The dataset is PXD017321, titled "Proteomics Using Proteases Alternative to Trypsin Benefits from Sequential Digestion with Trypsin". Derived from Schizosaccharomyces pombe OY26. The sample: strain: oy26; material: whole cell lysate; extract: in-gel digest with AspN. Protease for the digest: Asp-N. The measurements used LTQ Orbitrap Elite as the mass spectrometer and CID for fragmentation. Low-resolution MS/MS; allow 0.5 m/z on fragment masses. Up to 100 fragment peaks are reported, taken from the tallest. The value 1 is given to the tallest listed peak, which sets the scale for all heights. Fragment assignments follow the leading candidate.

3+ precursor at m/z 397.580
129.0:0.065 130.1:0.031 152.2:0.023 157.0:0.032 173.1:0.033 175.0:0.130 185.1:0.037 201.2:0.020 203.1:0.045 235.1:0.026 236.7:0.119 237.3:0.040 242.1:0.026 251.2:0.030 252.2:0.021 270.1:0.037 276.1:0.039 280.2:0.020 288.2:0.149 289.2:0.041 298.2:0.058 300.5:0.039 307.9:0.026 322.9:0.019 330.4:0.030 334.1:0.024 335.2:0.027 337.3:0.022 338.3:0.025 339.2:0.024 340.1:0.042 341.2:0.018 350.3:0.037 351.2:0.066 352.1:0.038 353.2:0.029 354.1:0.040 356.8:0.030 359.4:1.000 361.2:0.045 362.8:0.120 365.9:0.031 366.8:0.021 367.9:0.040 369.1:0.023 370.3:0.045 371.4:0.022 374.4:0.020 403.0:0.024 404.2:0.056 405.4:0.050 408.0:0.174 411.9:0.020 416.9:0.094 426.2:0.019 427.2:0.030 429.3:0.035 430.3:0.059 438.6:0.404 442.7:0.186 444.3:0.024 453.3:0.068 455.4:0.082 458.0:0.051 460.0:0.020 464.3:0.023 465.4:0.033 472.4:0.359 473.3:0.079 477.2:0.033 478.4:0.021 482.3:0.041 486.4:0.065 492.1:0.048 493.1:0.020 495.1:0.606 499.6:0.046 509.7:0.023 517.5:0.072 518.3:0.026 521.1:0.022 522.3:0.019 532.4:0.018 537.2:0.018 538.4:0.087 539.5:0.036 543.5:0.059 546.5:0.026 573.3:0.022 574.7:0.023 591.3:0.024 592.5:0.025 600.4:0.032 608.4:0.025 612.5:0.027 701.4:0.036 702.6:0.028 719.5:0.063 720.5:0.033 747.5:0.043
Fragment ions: 472.4 y4; 236.7 y4²⁺; 600.4 y5; 747.5 y6; 438.6 y7²⁺; 495.1 y8²⁺; 538.4 y9²⁺; 203.1 b2; 444.3 b4; 591.3 b5; 719.5 b6; 416.9 b7²⁺; 455.4 y4-NH3; 408.0 b7-H2O²⁺; 175.0 y1 or a2; 288.2 y2 or a3; 359.4 y3 or y9³⁺; 473.3 y4+i; 720.5 b6+i
Candidates, best first:
- DSIKFKLALR - near certain, 99%
Modified residues: none; Monoisotopic mass: 1189.7183 Da; Intensity explained: 55%; Cleavages seen: 7 of 9; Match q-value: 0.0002; Protein match: Exportin-1 (xpo1, P14068); Species: Schizosaccharomyces pombe; Observed mass: 1189.718 Da; Order not shown by the fragments: A8-R10